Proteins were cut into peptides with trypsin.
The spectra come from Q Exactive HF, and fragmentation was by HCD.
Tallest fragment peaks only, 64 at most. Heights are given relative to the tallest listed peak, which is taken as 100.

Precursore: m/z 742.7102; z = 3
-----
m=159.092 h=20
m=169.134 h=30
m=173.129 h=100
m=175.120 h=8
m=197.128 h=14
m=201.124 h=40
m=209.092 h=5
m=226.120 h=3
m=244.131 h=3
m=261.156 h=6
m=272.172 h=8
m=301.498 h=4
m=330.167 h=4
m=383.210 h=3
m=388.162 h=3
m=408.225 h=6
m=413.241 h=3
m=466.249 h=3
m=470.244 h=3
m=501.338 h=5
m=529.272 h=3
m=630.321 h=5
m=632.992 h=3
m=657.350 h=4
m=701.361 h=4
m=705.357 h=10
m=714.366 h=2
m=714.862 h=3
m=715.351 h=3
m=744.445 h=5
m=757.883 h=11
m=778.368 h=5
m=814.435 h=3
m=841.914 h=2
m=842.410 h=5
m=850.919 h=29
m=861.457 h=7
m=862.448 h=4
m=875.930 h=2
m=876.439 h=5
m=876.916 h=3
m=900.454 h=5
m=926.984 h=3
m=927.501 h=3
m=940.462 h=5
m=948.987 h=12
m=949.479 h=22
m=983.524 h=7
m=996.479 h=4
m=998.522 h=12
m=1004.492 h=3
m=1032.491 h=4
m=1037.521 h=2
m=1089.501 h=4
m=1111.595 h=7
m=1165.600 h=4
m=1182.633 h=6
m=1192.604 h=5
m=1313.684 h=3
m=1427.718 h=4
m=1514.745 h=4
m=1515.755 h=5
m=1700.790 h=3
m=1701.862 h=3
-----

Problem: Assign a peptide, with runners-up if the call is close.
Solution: SLEPVWSNMALHRPAEFNK
Estimated confidence: near certain

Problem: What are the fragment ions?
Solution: 159.092: imm. W, 169.134: internal-PV-CO, 173.129: a2, 197.128: internal-PV, 201.124: b2, 244.131: y2-NH3, 261.156: y2, 330.167: b3, 383.210: internal-PVW, 388.162: internal-WSN, 408.225: y3, 470.244: internal-PVWS, 632.992: y16^3, 657.350: y11^2, 705.357: y6, 714.366: y12^2, 714.862: y12^2 iso1, 757.883: y13^2, 841.914: y14-H2O^2, 842.410: y14-NH3^2, 850.919: y14^2, 861.457: y7, 900.454: y15^2, 940.462: y16-NH3^2, 948.987: y16^2, 998.522: y8, 1004.492: y17-H2O^2, 1111.595: y9, 1165.600: y10-NH3, 1182.633: y10, 1313.684: y11, 1427.718: y12, 1514.745: y13, 1515.755: y13 iso1